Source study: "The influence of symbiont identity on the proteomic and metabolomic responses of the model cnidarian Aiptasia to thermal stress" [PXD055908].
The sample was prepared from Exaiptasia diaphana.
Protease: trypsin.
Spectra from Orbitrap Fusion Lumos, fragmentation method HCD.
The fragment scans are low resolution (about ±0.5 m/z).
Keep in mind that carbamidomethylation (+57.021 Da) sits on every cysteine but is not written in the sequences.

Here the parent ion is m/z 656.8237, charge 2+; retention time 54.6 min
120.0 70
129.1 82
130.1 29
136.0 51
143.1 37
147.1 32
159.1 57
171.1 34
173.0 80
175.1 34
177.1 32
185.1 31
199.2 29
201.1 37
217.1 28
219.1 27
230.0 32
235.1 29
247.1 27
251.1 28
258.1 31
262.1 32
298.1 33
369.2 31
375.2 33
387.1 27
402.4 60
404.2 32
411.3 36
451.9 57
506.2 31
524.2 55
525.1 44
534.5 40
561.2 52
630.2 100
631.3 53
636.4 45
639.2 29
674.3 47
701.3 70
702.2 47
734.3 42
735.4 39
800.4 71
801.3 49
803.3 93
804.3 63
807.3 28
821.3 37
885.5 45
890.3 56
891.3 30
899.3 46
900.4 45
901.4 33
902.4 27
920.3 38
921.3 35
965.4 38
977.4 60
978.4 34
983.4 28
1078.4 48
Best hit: FSTSSEIADLSR - 99%
Error: +1.7 ppm
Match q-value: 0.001
Annotation: 175.1 (y1), 217.1 (b2-H2O), 235.1 (b2), 262.1 (y2), 375.2 (y3), 561.2 (y5), 639.2 (b6), 674.3 (y6), 803.3 (y7), 804.3 (y7 13C), 890.3 (y8), 891.3 (y8 13C), 920.3 (b9-H2O), 977.4 (y9), 978.4 (y9 13C), 1078.4 (y10)